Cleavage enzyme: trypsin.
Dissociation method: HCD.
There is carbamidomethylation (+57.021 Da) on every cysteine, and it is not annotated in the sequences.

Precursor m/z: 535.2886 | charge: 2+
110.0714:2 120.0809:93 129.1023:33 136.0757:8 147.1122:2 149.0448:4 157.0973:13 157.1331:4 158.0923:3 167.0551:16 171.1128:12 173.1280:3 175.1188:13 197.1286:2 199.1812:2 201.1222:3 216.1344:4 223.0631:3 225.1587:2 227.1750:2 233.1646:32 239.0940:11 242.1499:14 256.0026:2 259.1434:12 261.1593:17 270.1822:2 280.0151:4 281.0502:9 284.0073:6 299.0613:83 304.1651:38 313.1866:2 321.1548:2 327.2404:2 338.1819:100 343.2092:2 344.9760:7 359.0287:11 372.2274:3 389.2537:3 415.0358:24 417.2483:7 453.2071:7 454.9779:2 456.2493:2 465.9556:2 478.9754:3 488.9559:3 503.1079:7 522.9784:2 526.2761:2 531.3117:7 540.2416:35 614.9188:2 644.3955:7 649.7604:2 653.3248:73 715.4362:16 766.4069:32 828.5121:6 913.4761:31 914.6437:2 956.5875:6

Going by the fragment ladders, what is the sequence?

A neutral mass of 1068.563 Da follows from the precursor at m/z 535.2886 with charge 2+.

y series | from C-terminus | start H2O + H+ (19.018):
y1 175.1188: +156.1010 = R
y2 338.1819: +163.0631 = Y
y3 453.2071: +115.0252 = D
y4 540.2416: +87.0345 = S
y5 653.3248: +113.0832 = L/I
y6 766.4069: +113.0821 = L/I
y7 913.4761: +147.0692 = F
Step from the last y ion to MH+: 156.09 = a gap, perhaps R, or G + V

b-ion series, N-terminus onward, starting at 1.007 (a proton):
b? 157.0973: +156.0900 = a gap, perhaps R, or G + V
b? 304.1651: +147.0678 = F
b? 417.2483: +113.0832 = L/I

So far the sequence reads [156.0900 Da]FLLSDYR, with masses in place of the unread parts. Any L could be I.

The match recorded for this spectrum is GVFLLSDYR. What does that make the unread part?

156.0900 Da is GV, whose residues add up to 156.090.
Its calculated mass is 1068.560 Da, and the precursor gives 1068.563.

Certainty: secure
Matched peaks:
120.0809,imm F
129.1023,a2
136.0757,imm Y
157.0973,b2
158.0923,y1-NH3
173.1280,internal-LS-CO
175.1188,y1
199.1812,internal-LL-CO
201.1222,internal-LS
227.1750,internal-LL
233.1646,internal-FL-CO
261.1593,internal-FL
304.1651,b3
321.1548,y2-NH3
338.1819,y2
389.2537,a4
417.2483,b4
453.2071,y3
526.2761,parent-H2O++
540.2416,y4
653.3248,y5
766.4069,y6
913.4761,y7